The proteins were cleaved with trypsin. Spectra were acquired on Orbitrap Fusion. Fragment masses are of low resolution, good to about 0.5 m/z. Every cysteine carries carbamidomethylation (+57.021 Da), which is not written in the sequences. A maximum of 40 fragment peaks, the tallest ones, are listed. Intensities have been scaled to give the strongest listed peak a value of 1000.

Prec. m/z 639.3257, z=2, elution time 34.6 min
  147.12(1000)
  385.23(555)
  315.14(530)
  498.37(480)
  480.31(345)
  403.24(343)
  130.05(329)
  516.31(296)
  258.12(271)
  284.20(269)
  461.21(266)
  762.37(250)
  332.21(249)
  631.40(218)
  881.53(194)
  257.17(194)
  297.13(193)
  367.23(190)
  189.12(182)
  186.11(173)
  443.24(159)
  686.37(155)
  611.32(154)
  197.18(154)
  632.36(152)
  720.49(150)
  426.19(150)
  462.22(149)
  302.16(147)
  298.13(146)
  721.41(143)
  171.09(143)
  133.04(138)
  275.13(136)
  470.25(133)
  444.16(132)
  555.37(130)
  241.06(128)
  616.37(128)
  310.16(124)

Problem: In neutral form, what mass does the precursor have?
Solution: 1276.637 Da. Working: subtract the proton mass 1.00728 from the m/z, then multiply by 2.

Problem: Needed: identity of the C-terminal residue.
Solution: It is glutamine (Q).

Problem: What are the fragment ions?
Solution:
130.05: y1-NH3
147.12: y1
171.09: b2-H2O
189.12: b2
257.17: y2-H2O
258.12: y2-NH3
275.13: y2
284.20: b3-H2O
302.16: b3
315.14: y3-NH3
332.21: y3
385.23: b4-H2O
403.24: b4
443.24: y4-H2O
461.21: y4
498.37: b5-H2O
516.31: b5
631.40: y6
686.37: b7-H2O
762.37: y7

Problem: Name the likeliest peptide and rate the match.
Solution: {"STLTLMGIEGQQ": "very high"}

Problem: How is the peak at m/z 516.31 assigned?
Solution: m/z 516.31 corresponds to b5, i.e. the first 5 residues (STLTL), charge 1+.

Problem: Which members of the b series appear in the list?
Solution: b2, b3, b4 and b5.